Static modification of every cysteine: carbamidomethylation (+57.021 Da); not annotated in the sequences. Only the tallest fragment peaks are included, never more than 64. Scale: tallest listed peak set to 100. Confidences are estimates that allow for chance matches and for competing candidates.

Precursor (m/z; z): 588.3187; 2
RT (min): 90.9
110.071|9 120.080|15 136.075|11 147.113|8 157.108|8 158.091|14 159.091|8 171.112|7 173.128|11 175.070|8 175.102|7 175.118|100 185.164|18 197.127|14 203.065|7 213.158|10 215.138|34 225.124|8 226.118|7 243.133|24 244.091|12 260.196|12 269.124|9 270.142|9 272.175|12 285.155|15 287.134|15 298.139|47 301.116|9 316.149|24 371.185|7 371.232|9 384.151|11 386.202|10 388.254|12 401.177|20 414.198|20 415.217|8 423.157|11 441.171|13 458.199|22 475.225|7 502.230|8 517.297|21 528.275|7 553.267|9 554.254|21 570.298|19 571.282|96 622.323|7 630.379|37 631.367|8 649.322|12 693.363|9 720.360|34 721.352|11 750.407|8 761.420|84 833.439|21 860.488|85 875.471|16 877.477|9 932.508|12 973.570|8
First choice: DSIVMLEQLK
Est. probability: 0.99
Bonds covered: 8 of 9
Source protein: Protein Aster-C (GRAMD1C, Q8IYS0)
Position in protein: 629-638
Taxon: Homo sapiens
Residues whose order the peaks leave open: D1-S2
Explained peaks:
110.071|9(?) 120.080|15(?) 136.075|11(?) 147.113|8(y1) 157.108|8(?) 158.091|14(?) 159.091|8(?) 171.112|7(?) 173.128|11(?) 175.070|8(a2) 175.102|7(?) 175.118|100(?) 185.164|18(?) 197.127|14(?) 203.065|7(b2) 213.158|10(?) 215.138|34(?) 225.124|8(?) 226.118|7(?) 243.133|24(?) 244.091|12(?) 260.196|12(y2) 269.124|9(?) 270.142|9(?) 272.175|12(?) 285.155|15(?) 287.134|15(?) 298.139|47(b3-H2O) 301.116|9(?) 316.149|24(b3) 371.185|7(?) 371.232|9(y3-NH3) 384.151|11(?) 386.202|10(?) 388.254|12(y3) 401.177|20(?) 414.198|20(?) 415.217|8(b4) 423.157|11(?) 441.171|13(?) 458.199|22(?) 475.225|7(?) 502.230|8(int(MLEQ)) 517.297|21(y4) 528.275|7(?) 553.267|9(?) 554.254|21(?) 570.298|19(?) 571.282|96(?) 622.323|7(?) 630.379|37(y5) 631.367|8(?) 649.322|12(?) 693.363|9(?) 720.360|34(?) 721.352|11(?) 750.407|8(?) 761.420|84(y6) 833.439|21(?) 860.488|85(y7) 875.471|16(?) 877.477|9(?) 932.508|12(?) 973.570|8(y8)

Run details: Biological source: Homo sapiens. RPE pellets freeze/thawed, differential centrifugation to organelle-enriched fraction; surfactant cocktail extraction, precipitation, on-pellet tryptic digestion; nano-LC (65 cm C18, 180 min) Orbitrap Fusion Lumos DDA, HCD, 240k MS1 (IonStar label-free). Sample conditions: material: retinal pigment epithelium, organelle-enriched fraction; clinical group: no AMD (Minnesota Grading System stage 1). Protease used: trypsin. MS instrument: Orbitrap Fusion Lumos.